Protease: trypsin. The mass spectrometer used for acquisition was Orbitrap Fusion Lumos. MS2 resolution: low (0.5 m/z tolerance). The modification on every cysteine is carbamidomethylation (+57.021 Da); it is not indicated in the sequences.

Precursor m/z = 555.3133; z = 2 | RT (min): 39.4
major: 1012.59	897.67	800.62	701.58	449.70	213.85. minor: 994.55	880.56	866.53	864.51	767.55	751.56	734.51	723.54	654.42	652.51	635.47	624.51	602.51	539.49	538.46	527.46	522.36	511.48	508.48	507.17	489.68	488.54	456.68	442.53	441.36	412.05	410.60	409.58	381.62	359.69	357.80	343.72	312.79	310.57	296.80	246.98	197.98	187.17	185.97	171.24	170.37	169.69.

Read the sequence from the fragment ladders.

The neutral mass of the precursor (m/z 555.3133, 2+) is 1108.612 Da.

With water plus a proton (19.018) as the starting point, the y ladder from the C-terminus reads:
y 488.54: +469.52 = an open gap
y 602.51: +113.97 = N
y 701.58: +99.07 = V
y 800.62: +99.04 = V
y 897.67: +97.05 = P
y 1012.59: +114.92 = D
Subtract the last y ion from the whole peptide (MH+): 97.03 = P

What the steps support is PDPVVN<469.52>; they leave the rest open.

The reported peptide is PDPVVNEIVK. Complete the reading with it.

The gap of 469.52 is EIVK, calculated 469.290.
Its calculated mass is 1108.613 Da, and the precursor gives 1108.612.

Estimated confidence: 99%
Explained peaks: 488.54: y4, 602.51: y5, 701.58: y6, 800.62: y7, 897.67: y8, 449.70: y8++, 1012.59: y9, 507.17: y9++, 751.56: b7, 734.51: b7-NH3